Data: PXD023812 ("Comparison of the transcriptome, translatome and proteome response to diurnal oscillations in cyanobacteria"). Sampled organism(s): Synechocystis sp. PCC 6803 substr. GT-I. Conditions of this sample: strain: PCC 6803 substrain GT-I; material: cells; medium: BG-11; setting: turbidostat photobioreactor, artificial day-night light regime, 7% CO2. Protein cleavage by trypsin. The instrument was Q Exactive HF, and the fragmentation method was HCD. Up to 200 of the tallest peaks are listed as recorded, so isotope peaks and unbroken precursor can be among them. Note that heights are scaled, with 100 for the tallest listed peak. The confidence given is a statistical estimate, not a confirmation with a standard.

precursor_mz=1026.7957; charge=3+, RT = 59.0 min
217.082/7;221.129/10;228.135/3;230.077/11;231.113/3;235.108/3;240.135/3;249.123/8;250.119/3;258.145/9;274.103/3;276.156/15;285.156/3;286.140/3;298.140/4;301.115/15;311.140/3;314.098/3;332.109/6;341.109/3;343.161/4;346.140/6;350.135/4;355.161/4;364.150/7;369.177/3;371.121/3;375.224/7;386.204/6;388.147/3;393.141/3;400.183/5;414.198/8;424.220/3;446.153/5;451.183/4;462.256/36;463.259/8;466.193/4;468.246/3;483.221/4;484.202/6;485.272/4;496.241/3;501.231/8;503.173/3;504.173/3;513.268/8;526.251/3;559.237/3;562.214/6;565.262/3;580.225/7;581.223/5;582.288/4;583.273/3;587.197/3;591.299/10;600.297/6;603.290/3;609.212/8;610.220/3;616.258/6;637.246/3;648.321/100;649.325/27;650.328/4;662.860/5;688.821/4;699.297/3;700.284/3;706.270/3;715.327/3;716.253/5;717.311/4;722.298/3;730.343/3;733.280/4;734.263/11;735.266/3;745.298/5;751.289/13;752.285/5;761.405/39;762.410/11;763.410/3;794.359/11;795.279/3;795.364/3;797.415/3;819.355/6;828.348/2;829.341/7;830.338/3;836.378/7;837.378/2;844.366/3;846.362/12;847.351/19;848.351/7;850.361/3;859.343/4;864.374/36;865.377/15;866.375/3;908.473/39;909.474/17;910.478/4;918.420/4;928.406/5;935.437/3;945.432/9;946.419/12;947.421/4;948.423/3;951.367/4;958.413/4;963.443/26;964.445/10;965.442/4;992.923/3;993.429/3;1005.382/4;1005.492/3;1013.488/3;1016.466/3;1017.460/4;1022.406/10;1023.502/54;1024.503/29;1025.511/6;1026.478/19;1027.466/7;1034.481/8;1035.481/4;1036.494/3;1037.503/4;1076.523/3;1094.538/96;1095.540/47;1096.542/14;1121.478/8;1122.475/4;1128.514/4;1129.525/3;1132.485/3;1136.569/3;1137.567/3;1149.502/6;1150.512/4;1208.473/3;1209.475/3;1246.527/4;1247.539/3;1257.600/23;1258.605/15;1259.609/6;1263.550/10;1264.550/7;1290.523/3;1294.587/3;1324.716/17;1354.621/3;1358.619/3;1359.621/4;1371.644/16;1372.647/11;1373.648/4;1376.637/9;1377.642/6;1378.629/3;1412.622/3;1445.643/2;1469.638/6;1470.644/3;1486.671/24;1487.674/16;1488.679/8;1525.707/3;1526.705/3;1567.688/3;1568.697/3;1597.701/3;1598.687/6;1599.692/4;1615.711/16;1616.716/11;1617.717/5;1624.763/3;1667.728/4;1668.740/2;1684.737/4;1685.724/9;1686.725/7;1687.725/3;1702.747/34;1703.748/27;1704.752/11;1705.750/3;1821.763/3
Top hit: FTDSEGNIVADNLSEDNYADFIGESVEK, probability 0.99
Modified residues: none
Share of listed intensity explained: 78%
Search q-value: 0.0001
Stretches of unproven order: F1-T2, E27-K28
Annotation: 648.321: y6, 1094.538: y10, 1023.502: y9, 1095.540: y10 isotope, 908.473: y8, 761.405: y7, 462.256: y4, 864.374: b8, 1702.747: y15, 1024.503: y9 isotope, 649.325: y6 isotope, 1703.748: y15 isotope, 963.443: b9, 1486.671: y13, 1257.600: y11, 847.351: b8-NH3, 909.474: y8 isotope, 1487.674: y13 isotope, 1371.644: y12, 1615.711: y14, 276.156: y2, 301.115: internal EGN, 865.377: b8 isotope, 1258.605: y11 isotope, 1096.542: y10 2nd isotope, 751.289: b7, 946.419: b9-NH3, 846.362: b8-H2O, 1372.647: y12 isotope, 762.410: y7 isotope, 230.077: internal DN, 1704.752: y15 2nd isotope, 734.263: b7-NH3, 1616.716: y14 isotope, 1263.550: b12, 964.445: b9 isotope, 591.299: y5, 221.129: a2, 1685.724: y15-NH3, 945.432: b9-H2O, 258.145: y2-H2O, 1376.637: b13, 1034.481: b10, 249.123: b2, 414.198: internal EGNI, 1488.679: y13 2nd isotope, 463.259: y4 isotope, 580.225: b5, 217.082: internal TD, 364.150: b3, 375.224: y3, 836.378: a8, 848.351: b8-NH3 isotope, 1686.725: y15-NH3 isotope, 1264.550: b12 isotope, 1025.511: y9 2nd isotope, 1377.642: b13 isotope, 1469.638: y13-NH3, 1259.609: y11 2nd isotope, 1598.687: y14-NH3, 1149.502: b11, 332.109: internal DSE, 346.140: b3-H2O, 562.214: b5-H2O, 1617.717: y14 2nd isotope, 581.223: b5 isotope, 446.153: internal SEDN, 400.183: internal VADN, 733.280: b7-H2O, 947.421: b9-NH3 isotope, 910.478: y8 2nd isotope, 1150.512: b11 isotope, 1359.621: b13-H2O isotope, 1246.527: b12-NH3, 650.328: y6 2nd isotope, 1684.737: y15-H2O, 1373.648: y12 2nd isotope, 451.183: b4, 1035.481: b10 isotope, 343.161: internal DNL, 350.135: internal YAD, 965.442: b9 2nd isotope, 1017.460: b10-NH3, 1037.503: b10 3rd isotope, 1599.692: y14-NH3 isotope, 1358.619: b13-H2O, 1076.523: y10-H2O, 285.156: internal GNI, 1470.644: y13-NH3 isotope, 1705.750: y15 3rd isotope, 866.375: b8 2nd isotope, 228.135: internal NI, 1016.466: b10-H2O, 314.098: internal DSE-H2O, 763.410: y7 2nd isotope, 274.103: internal SEG, 735.266: b7-NH3 isotope, 1354.621: y12-NH3, 286.140: internal VAD, 637.246: b6, 948.423: b9-NH3 2nd isotope, 1005.492: y9-H2O, 388.147: internal SEGN, 235.108: internal YA, 1597.701: y14-H2O, 1687.725: y15-NH3 2nd isotope, 1036.494: b10 2nd isotope, 231.113: b2-H2O, 393.141: internal DNY, 1247.539: b12-NH3 isotope, 1132.485: b11-NH3, 1821.763: b17, 1445.643: b14-H2O, 837.378: a8 isotope